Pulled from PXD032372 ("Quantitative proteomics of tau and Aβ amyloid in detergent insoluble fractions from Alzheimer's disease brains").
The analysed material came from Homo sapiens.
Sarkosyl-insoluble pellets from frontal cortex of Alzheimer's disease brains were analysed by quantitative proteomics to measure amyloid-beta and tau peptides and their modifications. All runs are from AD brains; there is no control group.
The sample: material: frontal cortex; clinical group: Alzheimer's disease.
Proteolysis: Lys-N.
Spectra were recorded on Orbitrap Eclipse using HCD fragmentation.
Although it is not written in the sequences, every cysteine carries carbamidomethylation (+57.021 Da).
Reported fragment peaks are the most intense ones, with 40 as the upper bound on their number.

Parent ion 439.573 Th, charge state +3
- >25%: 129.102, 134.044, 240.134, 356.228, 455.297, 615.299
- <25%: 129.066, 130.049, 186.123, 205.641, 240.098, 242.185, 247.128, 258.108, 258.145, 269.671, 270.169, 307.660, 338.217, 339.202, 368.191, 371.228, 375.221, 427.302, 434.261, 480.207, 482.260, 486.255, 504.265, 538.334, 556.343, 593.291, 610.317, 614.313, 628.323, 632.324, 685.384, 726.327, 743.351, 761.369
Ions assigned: y(1) (134.04) | int(EQ-H2O) (240.10) | int(EK-H2O) (240.13) | b(2) (242.19) | y(2) (247.13) | int(EQ) (258.11) | int(EK) (258.15) | b(5)-H2O++ (269.67) | y(5)-H2O++ (307.66) | b(3)-H2O (338.22) | b(3)-NH3 (339.20) | b(3) (356.23) | int(EKI) (371.23) | y(3) (375.22) | a(4) (427.30) | b(4) (455.30) | y(4)-H2O (486.26) | y(4) (504.27) | b(5)-H2O (538.33) | b(5) (556.34) | y(5)-H2O (614.31) | y(5)-NH3 (615.30) | y(5) (632.32) | b(6) (685.38) | y(6)-H2O (743.35) | y(6) (761.37)
Putative peptide: KLNVTEQEKID
Assignment confidence: confident, 99%
PTMs: none
Elemental formula: C56H97N15O21
Share of listed intensity explained: 64%
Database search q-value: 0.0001
Source protein: Alpha-enolase (ENO1, P06733)
Position in protein: 81-91